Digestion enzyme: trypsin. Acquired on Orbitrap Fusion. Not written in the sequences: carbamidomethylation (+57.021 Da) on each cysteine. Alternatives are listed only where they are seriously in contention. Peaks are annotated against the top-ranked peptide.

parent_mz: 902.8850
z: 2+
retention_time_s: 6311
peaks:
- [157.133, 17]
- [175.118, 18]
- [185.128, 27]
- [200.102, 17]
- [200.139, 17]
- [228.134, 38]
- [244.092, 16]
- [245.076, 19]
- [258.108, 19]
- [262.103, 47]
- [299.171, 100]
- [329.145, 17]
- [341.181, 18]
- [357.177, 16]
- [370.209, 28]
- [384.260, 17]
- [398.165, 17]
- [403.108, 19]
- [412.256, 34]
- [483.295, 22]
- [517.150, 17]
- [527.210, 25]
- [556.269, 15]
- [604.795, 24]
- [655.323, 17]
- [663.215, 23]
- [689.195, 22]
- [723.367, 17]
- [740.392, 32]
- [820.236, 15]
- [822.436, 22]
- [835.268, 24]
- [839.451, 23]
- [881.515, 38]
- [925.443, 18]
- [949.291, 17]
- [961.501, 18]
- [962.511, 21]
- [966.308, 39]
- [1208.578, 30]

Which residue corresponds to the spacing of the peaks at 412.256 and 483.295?
The gap is 71.039, which matches alanine (A), residue mass 71.037.

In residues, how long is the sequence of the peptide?
17 amino acid residues.

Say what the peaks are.
a2 157.133
b2 185.128
int. AQ 200.102
int. LN-CO 200.139
int. LN 228.134
y2-H2O 244.092
y2-NH3 245.076
int. QE 258.108
y2 262.103
b3 299.171
int. AQE 329.145
int. QEV 357.177
a4 384.260
int. GDDD 403.108
b4 412.256
b5 483.295
y6 663.215
b7-NH3 723.367
b7 740.392
b8-NH3 822.436
y8 835.268
y9 966.308

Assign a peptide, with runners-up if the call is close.
1. ALNLAQEVMGDNGDDDQ (99%)

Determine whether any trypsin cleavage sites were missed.
None were missed.

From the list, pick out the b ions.
b2, b3, b4, b5 and b7.